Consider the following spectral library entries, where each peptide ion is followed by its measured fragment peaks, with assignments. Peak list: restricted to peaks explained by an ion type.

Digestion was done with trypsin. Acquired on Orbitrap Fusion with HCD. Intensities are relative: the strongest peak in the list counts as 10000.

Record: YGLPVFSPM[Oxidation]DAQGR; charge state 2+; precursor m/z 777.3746
(136.075 10000) imm Y,
(175.119 4031) y1,
(221.092 4242) b2,
(268.165 2890) GLP internal,
(344.197 3960) PVF internal,
(431.232 5076) b4,
(610.789 2887) y11++,
(726.352 3596) y7-CH4SO,
(790.350 4953) y7,
(813.385 2126) y8-CH4SO,
(877.382 4534) y8,
(960.452 6175) y9-CH4SO,
(1024.451 8431) y9,
(1123.522 1952) b10,
(1156.572 3530) y11-CH4SO,
(1220.572 3111) y11
Posterior probability: 99%

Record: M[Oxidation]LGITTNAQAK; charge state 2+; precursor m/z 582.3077
(129.102 10000) y1-H2O,
(130.086 2253) y1-NH3,
(147.112 3921) y1,
(197.128 1201) b2-CH4SO,
(201.123 1895) y2-NH3,
(218.149 1458) y2,
(233.131 2983) a2,
(261.126 2244) b2,
(318.147 1060) b3,
(329.182 1322) y3-NH3,
(733.381 2117) y7,
(846.466 4321) y8,
(903.486 2595) y9
Posterior probability: 99%

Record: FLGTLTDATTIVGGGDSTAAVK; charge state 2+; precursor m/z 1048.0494
(171.112 1025) LG internal,
(197.128 1021) TL-H2O internal,
(215.138 1029) TL internal,
(233.164 4936) a2,
(246.180 1094) y2,
(254.149 2627) LGT-H2O internal,
(261.159 3512) b2,
(272.160 1631) LGT internal,
(317.219 1866) y3,
(318.180 1554) b3,
(388.255 1709) y4,
(401.216 1381) b4-H2O,
(419.228 2627) b4,
(514.302 1155) b5-H2O,
(576.335 2564) y6,
(615.348 1383) b6-H2O,
(748.384 1978) b7,
(805.407 2031) y9,
(862.425 9980) y10,
(961.493 10000) y11,
(965.503 2071) y21-H2O++,
(1074.576 3671) y12,
(1175.627 4142) y13,
(1276.672 3590) y14,
(1347.709 2737) b14,
(1348.708 3468) b14 isotope,
(1462.736 2932) y16,
(1463.737 3732) y16 isotope,
(1563.789 3436) y17
Posterior probability: 99%